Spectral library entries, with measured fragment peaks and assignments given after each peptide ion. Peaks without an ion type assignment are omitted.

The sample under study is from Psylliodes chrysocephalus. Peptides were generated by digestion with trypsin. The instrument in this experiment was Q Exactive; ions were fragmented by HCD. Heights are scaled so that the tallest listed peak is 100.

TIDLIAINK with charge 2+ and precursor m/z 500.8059
MZ=84.081|INT=12 [imm. K-NH3]
MZ=86.097|INT=100 [imm. L/I]
MZ=88.040|INT=5 [imm. D]
MZ=129.102|INT=26 [y1-H2O]
MZ=130.086|INT=8 [y1-NH3]
MZ=147.113|INT=21 [y1]
MZ=197.129|INT=5 [b2-H2O]
MZ=299.171|INT=6 [internal-AIN]
MZ=312.154|INT=7 [b3-H2O]
MZ=330.164|INT=4 [b3]
MZ=374.240|INT=4 [y3]
MZ=445.276|INT=14 [y4]
MZ=558.361|INT=29 [y5]
MZ=671.448|INT=12 [y6]
P(correct): 0.95

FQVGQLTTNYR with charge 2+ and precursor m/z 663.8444
MZ=101.071|INT=9 [imm. Q]
MZ=120.081|INT=70 [imm. F]
MZ=136.076|INT=13 [imm. Y]
MZ=175.119|INT=6 [y1]
MZ=186.088|INT=7 [internal-GQ]
MZ=187.144|INT=4 [internal-LT-CO]
MZ=200.139|INT=4 [internal-QV-CO]
MZ=215.138|INT=3 [internal-LT]
MZ=228.134|INT=4 [internal-QV]
MZ=242.150|INT=5 [internal-QL]
MZ=248.139|INT=5 [a2]
MZ=259.108|INT=21 [b2-NH3]
MZ=276.134|INT=100 [b2]
MZ=285.156|INT=8 [internal-QVG]
MZ=338.181|INT=4 [y2]
MZ=358.177|INT=3 [b3-NH3]
MZ=375.204|INT=8 [b3]
MZ=432.226|INT=3 [b4]
MZ=452.226|INT=4 [y3]
MZ=553.273|INT=9 [y4]
MZ=581.306|INT=6 [y10-H2O 2+]
MZ=654.321|INT=25 [y5]
MZ=767.406|INT=21 [y6]
MZ=895.463|INT=11 [y7]
MZ=935.456|INT=4 [y8-NH3]
MZ=952.484|INT=66 [y8]
MZ=1034.526|INT=4 [y9-NH3]
MZ=1051.554|INT=67 [y9]
MZ=1162.586|INT=4 [y10-NH3]
P(correct): 0.99

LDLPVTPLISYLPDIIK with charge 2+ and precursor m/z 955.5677
MZ=136.076|INT=10 [imm. Y]
MZ=147.113|INT=7 [y1]
MZ=169.133|INT=25 [internal-PV-CO]
MZ=171.113|INT=5 [internal-TP-CO]
MZ=183.150|INT=8 [internal-LP-CO]
MZ=197.129|INT=27 [internal-PV]
MZ=199.108|INT=5 [internal-TP]
MZ=201.123|INT=10 [a2]
MZ=211.144|INT=10 [internal-LP]
MZ=213.087|INT=6 [internal-PD]
MZ=229.119|INT=15 [b2]
MZ=260.197|INT=6 [y2]
MZ=280.165|INT=15 [internal-PVT-H2O]
MZ=298.176|INT=49 [internal-PVT]
MZ=312.191|INT=5 [internal-TPL]
MZ=324.227|INT=6 [internal-PLI]
MZ=326.170|INT=14 [internal-DLP]
MZ=342.205|INT=11 [b3]
MZ=411.260|INT=12 [a4]
MZ=439.257|INT=14 [b4]
MZ=510.330|INT=3 [a5]
MZ=538.323|INT=8 [b5]
MZ=585.360|INT=38 [y5]
MZ=611.372|INT=7 [a6]
MZ=636.384|INT=12 [y11 2+]
MZ=639.369|INT=9 [b6]
MZ=686.909|INT=10 [y12 2+]
MZ=687.407|INT=19 [internal-PLISYL]
MZ=698.455|INT=14 [y6]
MZ=775.963|INT=8 [y14-H2O 2+]
MZ=784.968|INT=18 [y14 2+]
MZ=841.504|INT=6 [y15 2+]
MZ=861.504|INT=9 [y7]
MZ=948.538|INT=34 [y8]
MZ=1061.634|INT=12 [y9]
MZ=1271.760|INT=100 [y11]
MZ=1372.805|INT=29 [y12]
MZ=1471.876|INT=6 [y13]
MZ=1568.947|INT=11 [y14]
MZ=1569.941|INT=12 [y14 iso1]
P(correct): 0.99

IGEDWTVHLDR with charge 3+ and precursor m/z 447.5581
MZ=102.055|INT=10 [imm. E]
MZ=110.071|INT=10 [imm. H]
MZ=143.118|INT=16 [a2]
MZ=159.076|INT=24 [internal-GE-CO]
MZ=159.092|INT=84 [imm. W]
MZ=171.113|INT=30 [b2]
MZ=173.128|INT=56 [internal-TV-CO]
MZ=175.119|INT=51 [y1]
MZ=187.071|INT=33 [internal-GE]
MZ=201.124|INT=13 [internal-TV]
MZ=270.648|INT=23 [y4 2+]
MZ=288.133|INT=7 [internal-WT]
MZ=290.146|INT=21 [y2]
MZ=302.097|INT=28 [internal-GED]
MZ=320.182|INT=13 [y5 2+]
MZ=370.706|INT=14 [y6 2+]
MZ=403.161|INT=6 [internal-DWT]
MZ=403.229|INT=39 [y3]
MZ=455.232|INT=16 [y7-NH3 2+]
MZ=463.745|INT=36 [y7 2+]
MZ=512.253|INT=7 [y8-H2O 2+]
MZ=521.260|INT=39 [y8 2+]
MZ=540.289|INT=100 [y4]
MZ=576.774|INT=10 [y9-H2O 2+]
MZ=585.777|INT=11 [y9 2+]
MZ=605.280|INT=12 [y10-H2O 2+]
MZ=614.290|INT=74 [y10 2+]
MZ=639.358|INT=62 [y5]
MZ=740.404|INT=84 [y6]
MZ=926.482|INT=19 [y7]
MZ=1041.509|INT=22 [y8]
P(correct): 0.99